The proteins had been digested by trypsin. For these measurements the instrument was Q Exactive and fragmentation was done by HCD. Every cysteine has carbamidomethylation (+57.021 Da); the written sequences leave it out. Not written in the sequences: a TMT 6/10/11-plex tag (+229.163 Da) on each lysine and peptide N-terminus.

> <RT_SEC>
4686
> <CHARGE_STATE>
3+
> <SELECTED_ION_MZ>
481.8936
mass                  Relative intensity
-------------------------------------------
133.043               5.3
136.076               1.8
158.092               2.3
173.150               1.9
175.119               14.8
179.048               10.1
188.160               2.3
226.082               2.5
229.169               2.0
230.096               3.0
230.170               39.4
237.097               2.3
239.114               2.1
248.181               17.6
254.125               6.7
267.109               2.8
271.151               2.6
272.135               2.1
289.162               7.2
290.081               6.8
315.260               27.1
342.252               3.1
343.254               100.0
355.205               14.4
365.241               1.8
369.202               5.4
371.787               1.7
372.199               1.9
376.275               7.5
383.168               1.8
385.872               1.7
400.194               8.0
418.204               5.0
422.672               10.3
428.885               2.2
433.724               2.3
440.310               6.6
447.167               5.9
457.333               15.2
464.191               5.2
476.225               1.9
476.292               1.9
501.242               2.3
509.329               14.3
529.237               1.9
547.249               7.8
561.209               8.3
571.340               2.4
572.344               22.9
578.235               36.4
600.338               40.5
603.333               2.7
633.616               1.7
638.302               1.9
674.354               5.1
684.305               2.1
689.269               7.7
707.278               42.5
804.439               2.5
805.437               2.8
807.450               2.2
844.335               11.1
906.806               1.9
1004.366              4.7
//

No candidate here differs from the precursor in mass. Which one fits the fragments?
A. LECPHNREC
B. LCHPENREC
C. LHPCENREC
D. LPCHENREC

D, which is LPCHENREC.

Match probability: 0.99
Labelled peaks: 133.043 -> C(cam) immonium; 179.048 -> y1; 230.170 -> tag ion; 239.114 -> internal HE-CO; 267.109 -> internal HE; 271.151 -> internal NR; 290.081 -> y2-H2O; 315.260 -> a1; 343.254 -> b1; 369.202 -> b4^2; 400.194 -> internal ENR; 422.672 -> y6^2; 433.724 -> b5^2; 440.310 -> b2; 447.167 -> y3-NH3; 464.191 -> y3; 529.237 -> internal ENRE; 561.209 -> y4-NH3; 572.344 -> a3; 578.235 -> y4; 600.338 -> b3; 689.269 -> y5-H2O; 707.278 -> y5; 844.335 -> y6; 1004.366 -> y7